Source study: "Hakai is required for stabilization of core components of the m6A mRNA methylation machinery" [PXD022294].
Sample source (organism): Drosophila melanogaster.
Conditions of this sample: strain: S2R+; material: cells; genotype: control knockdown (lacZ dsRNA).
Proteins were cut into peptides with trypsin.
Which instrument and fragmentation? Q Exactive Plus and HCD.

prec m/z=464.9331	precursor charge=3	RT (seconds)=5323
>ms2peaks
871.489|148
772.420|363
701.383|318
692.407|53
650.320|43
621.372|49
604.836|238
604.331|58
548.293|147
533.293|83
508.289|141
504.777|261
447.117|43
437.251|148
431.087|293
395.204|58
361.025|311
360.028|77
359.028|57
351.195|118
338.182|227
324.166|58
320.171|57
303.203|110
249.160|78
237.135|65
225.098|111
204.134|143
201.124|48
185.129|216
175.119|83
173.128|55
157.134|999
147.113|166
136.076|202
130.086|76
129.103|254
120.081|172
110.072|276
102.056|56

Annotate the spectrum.
147.113: y1 +K | 204.134: y2 +G | 303.203: y3 +V | 533.293: y5 +TE | 604.331: y6 +A | 701.383: y7 +P | 351.195: y7++ | 772.420: y8 +A | 871.489: y9 +V | 504.777: y10++ +H | 548.293: y11++ +S | 604.836: y12++ +L | 185.129: b2 +AI | 621.372: b6 | 692.407: b7 +A | 129.103: y1-H2O | 130.086: y1-NH3 | 157.134: a2 | 173.128: LS-CO internal | 201.124: LS internal | 225.098: SH internal | 237.135: HV internal | 320.171: LSH-H2O internal | 324.166: SHV internal | 338.182: LSH internal | 395.204: SHVA internal | 437.251: LSHV internal | 102.056: E immonium | 110.072: H immonium

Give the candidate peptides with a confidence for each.
AILSHVAPATEVGK
Probability correct: 99%

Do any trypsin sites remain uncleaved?
The peptide contains none.